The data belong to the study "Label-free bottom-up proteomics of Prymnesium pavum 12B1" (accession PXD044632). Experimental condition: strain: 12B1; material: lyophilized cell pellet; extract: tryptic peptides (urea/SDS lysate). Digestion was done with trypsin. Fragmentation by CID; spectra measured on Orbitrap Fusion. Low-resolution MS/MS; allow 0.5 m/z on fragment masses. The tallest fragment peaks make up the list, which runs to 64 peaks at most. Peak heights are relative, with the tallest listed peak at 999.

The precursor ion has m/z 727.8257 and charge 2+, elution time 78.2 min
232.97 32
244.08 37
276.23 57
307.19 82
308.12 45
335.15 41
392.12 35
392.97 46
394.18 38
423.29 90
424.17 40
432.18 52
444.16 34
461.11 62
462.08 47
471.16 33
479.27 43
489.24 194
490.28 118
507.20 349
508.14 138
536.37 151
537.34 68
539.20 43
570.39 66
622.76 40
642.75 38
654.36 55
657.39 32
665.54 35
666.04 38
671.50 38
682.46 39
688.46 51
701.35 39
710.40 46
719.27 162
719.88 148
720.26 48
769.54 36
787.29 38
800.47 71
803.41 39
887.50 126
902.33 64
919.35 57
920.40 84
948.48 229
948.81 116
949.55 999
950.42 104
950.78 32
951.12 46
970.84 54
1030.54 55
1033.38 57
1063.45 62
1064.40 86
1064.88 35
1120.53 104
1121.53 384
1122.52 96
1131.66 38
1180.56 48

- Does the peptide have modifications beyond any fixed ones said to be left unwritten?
  No.

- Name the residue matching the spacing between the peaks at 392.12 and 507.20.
  A difference of 115.08 is observed; it matches aspartate (D), residue mass 115.03.

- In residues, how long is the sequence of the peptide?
  Residue count: 14.

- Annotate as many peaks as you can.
  - 276.23: y2+ +TR
- 423.29: y3+ +F
- 536.37: y4+ +L
- 948.48: y8+
- 1063.45: y9+ +D
- 1120.53: y10+ +G
- 335.15: b4+
- 392.12: b5+ +G
- 507.20: b6+ +D
- 719.27: b8+ +PD
- 919.35: b10+ +AE
- 489.24: b6-H2O+
- 701.35: b8-H2O+
- 307.19: a4+
- 479.27: a6+
- 508.14: b6+ M+1
- 537.34: y4+ M+1

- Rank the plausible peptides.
  GGGYGDPDAELFTR (99%)

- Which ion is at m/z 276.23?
  mz=276.23; ion=y2+; description=the last 2 residues (TR), charge 1+

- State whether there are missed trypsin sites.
  It has none.

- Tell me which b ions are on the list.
  b4, b5, b6, b8 and b10.